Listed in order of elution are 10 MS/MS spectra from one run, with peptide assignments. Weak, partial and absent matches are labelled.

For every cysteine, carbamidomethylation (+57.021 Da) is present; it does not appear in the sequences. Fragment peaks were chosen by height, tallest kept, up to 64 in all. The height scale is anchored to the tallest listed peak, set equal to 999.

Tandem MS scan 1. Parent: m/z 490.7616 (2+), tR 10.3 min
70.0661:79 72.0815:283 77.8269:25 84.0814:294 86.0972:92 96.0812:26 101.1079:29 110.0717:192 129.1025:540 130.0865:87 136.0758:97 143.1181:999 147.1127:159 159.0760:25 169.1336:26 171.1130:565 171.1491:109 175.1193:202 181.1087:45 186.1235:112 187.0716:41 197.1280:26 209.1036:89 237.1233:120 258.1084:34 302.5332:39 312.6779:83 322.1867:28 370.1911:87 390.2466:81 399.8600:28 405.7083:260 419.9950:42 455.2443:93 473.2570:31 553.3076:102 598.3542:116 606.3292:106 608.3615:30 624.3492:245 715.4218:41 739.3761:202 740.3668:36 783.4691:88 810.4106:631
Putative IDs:
- AVADAYSKR (firm)
Modifications: none | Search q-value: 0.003 | Stretches of unproven order: S7-K8
Peak assignments: 143.1181 (a2); 810.4106 (y7); 171.1130 (b2); 84.0814 (K-NH3 immonium); 72.0815 (V immonium); 405.7083 (y7²⁺); 624.3492 (y5); 175.1193 (y1); 739.3761 (y6); 553.3076 (y4); 136.0758 (Y immonium); 455.2443 (y8²⁺); 370.1911 (y6²⁺); 312.6779 (y5²⁺); 390.2466 (y3); 187.0716 (internal AD); 258.1084 (internal ADA); 101.1079 (K immonium); 159.0760 (internal AD-CO)

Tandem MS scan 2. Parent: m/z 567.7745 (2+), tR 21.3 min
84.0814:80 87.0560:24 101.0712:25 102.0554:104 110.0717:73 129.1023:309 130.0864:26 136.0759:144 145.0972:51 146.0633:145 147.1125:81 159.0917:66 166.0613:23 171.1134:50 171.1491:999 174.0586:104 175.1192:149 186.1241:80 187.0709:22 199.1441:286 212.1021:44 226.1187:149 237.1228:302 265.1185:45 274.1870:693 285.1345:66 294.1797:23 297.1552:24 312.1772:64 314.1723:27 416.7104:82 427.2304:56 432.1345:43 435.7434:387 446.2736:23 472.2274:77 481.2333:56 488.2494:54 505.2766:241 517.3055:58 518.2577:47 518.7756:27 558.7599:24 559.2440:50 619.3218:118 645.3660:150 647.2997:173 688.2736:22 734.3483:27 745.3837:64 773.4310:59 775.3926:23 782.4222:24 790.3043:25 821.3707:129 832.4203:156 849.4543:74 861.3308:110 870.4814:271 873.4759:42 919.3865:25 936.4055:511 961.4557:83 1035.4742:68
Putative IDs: no reliable match

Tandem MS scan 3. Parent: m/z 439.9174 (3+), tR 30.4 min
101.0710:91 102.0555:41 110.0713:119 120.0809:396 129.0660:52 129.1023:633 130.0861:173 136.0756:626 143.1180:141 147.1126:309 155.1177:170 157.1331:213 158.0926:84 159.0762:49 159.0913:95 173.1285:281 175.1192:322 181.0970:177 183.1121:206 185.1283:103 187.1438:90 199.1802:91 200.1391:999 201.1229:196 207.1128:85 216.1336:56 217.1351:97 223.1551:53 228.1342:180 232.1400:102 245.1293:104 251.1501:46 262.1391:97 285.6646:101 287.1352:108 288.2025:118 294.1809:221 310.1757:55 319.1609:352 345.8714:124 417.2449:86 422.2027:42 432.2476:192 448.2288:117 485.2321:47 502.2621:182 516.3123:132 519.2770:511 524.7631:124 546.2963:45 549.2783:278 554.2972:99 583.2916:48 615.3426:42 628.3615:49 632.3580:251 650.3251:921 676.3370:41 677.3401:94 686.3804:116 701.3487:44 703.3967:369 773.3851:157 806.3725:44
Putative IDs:
- SKTQGIALSLGDK (firm)
Modifications: none | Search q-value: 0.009 | Stretches of unproven order: S1-K2, T3-G5
Peak assignments: 129.1023 (y1-H2O); 519.2770 (y5); 703.3967 (y7); 319.1609 (y3); 147.1126 (y1); 632.3580 (y6); 432.2476 (y4); 502.2621 (b5); 130.0861 (y1-NH3); 686.3804 (b7); 287.1352 (internal TQG); 262.1391 (y2); 101.0710 (Q immonium); 216.1336 (b2); 485.2321 (b5-NH3); 615.3426 (b6)

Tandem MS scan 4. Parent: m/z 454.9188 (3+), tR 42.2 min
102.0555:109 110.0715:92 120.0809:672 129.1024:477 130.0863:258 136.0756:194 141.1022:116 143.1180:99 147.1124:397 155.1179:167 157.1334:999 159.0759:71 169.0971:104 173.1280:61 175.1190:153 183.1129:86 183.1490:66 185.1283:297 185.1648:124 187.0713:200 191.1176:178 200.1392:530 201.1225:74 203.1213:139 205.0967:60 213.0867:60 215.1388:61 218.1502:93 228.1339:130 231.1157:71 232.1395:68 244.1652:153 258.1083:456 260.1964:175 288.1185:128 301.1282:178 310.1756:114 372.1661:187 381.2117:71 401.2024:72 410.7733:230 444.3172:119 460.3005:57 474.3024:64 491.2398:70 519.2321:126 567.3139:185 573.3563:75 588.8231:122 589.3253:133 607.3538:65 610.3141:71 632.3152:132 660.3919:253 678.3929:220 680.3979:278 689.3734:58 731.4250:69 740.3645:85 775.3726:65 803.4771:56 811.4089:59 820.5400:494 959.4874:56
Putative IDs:
- YHAFLASEAIIK (firm)
Modifications: none | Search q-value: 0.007 | Stretches of unproven order: Y1-H2, A9-I10
Peak assignments: 120.0809 (F immonium); 129.1024 (y1-H2O); 147.1124 (y1); 130.0863 (y1-NH3); 660.3919 (y6); 136.0756 (Y immonium); 372.1661 (b3); 301.1282 (b2); 260.1964 (y2); 632.3152 (b5); 288.1185 (internal ASE); 519.2321 (b4); 444.3172 (y4); 102.0555 (E immonium); 110.0715 (H immonium); 573.3563 (y5); 401.2024 (internal LASE); 491.2398 (a4); 731.4250 (y7)

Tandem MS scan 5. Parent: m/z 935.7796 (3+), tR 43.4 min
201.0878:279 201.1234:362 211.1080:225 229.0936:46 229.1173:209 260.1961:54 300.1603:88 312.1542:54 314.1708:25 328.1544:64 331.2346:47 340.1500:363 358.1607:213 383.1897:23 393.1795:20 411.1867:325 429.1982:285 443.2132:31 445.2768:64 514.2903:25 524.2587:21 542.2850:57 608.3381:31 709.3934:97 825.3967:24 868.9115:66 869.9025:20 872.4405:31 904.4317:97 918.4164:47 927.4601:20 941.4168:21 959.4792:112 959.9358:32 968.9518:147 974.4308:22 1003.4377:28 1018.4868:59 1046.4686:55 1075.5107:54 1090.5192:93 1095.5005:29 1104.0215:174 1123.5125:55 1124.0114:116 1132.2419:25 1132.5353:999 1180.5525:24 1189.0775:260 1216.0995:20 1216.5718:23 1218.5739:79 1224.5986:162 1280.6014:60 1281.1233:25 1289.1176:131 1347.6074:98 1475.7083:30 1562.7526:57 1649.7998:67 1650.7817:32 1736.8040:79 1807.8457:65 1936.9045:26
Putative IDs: no confident match

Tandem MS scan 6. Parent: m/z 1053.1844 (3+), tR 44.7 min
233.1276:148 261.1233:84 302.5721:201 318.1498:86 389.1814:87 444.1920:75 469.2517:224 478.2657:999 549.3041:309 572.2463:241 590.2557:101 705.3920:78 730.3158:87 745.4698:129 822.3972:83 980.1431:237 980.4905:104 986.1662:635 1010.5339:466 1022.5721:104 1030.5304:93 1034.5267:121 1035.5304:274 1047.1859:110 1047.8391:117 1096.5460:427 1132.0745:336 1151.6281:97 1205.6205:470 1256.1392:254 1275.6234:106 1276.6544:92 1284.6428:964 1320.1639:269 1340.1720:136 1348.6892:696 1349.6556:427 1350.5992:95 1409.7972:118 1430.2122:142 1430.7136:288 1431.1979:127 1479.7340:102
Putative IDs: unidentified

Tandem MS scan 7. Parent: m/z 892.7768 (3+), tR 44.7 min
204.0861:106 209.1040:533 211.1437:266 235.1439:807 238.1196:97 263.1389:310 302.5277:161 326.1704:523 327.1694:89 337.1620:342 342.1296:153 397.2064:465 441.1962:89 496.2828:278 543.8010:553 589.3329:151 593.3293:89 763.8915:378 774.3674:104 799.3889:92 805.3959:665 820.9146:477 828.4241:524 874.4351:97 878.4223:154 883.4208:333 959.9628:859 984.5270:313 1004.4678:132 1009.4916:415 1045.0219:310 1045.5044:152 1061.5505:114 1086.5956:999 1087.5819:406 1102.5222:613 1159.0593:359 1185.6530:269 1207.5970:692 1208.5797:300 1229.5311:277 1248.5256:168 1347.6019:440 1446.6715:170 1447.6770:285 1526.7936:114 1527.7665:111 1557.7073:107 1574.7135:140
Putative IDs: no confident match

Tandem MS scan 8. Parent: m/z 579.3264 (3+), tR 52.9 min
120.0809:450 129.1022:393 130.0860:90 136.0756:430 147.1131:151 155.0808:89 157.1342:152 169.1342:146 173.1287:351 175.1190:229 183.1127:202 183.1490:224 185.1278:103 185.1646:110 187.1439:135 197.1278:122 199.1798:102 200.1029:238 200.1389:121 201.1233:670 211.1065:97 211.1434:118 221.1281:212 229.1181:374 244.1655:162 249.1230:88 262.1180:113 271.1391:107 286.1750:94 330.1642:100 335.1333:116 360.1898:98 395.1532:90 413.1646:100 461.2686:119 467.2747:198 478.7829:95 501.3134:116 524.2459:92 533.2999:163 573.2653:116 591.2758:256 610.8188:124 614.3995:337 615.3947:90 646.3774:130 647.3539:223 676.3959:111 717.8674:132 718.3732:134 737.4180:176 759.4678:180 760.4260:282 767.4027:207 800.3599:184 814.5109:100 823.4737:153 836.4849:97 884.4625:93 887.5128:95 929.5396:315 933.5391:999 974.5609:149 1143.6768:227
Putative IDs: unidentified

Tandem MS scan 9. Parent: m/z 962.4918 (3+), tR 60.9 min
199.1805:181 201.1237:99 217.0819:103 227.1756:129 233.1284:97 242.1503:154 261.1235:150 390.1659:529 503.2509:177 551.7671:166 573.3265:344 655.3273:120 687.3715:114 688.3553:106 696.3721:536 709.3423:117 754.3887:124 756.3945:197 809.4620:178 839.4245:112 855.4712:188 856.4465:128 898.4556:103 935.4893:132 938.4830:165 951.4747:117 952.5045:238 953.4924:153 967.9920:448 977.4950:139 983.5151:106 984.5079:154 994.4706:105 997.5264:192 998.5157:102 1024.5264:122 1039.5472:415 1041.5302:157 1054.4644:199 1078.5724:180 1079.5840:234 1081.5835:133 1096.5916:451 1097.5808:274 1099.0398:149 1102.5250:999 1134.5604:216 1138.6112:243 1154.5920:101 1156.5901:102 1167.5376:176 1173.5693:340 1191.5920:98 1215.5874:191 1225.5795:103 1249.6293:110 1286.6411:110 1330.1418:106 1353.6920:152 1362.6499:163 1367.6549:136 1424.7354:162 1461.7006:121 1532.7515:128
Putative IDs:
- GLRGDAGIVECSFVASQVTELPFFASK (good)
Modifications: only the fixed ones | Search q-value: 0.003 | Stretches of unproven order: G1-S12, S16-Q17, P22-K27
Peak assignments: 696.3721 (y6); 1039.5472 (y9); 1138.6112 (y10); 1215.5874 (b12); 809.4620 (y7); 938.4830 (y8); 1362.6499 (b13); 1424.7354 (y13); 242.1503 (internal AGI); 1353.6920 (y12); 1532.7515 (b15); 1461.7006 (b14); 951.4747 (b10-NH3); 1249.6293 (y11-NH3)

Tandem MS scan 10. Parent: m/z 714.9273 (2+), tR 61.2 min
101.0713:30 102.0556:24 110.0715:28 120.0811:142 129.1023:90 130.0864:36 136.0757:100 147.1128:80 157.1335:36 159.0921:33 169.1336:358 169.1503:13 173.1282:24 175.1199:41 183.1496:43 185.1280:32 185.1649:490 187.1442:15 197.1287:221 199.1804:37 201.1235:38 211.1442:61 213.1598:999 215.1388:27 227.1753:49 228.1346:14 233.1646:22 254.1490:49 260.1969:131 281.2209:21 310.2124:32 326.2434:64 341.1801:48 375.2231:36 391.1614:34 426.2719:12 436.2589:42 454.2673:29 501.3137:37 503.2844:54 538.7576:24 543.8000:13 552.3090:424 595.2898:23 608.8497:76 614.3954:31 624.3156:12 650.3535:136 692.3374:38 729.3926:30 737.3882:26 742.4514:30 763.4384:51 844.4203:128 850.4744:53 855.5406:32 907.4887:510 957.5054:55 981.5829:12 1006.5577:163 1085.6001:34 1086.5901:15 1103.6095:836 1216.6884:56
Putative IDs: no peptide assigned

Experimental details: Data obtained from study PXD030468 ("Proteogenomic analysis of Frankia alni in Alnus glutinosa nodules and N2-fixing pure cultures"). Proteogenomic comparison of the nitrogen-fixing actinobacterium Frankia alni in symbiosis (Alnus glutinosa root nodules, 21 days after inoculation) with nitrogen-replete pure cultures grown on propionate and ammonium. Proteins were quantified by spectral counting to find those more or less abundant in nodules. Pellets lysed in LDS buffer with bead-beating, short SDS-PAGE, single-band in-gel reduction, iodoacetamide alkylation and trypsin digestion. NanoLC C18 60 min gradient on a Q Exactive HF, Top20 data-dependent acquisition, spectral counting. Experimental condition: organism: Frankia alni; strain: ACN14a. Digestion enzyme: trypsin. What were the spectra measured on? Q Exactive HF.